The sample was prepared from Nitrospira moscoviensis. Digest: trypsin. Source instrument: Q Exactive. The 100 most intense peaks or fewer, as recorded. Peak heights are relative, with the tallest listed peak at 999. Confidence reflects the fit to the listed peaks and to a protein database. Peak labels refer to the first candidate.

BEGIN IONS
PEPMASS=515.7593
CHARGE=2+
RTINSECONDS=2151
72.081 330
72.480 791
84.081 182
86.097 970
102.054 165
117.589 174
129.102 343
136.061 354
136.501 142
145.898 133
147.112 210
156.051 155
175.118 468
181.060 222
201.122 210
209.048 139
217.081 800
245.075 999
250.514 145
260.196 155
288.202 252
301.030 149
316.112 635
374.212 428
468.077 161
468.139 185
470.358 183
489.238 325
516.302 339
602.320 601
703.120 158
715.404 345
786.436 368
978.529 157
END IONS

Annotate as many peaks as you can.
  86.097 imm(L/I)
  102.054 imm(E)
  175.118 y1
  217.081 a2
  245.075 b2
  316.112 b3
  374.212 y3
  489.238 y4
  602.320 y5
  715.404 y6
  786.436 y7

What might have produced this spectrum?
DEALLDQAR, probability 99%

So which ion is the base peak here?
That's b2 at m/z 245.075, in other words the first 2 residues (DE), charge 1+.

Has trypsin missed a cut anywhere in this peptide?
There are none.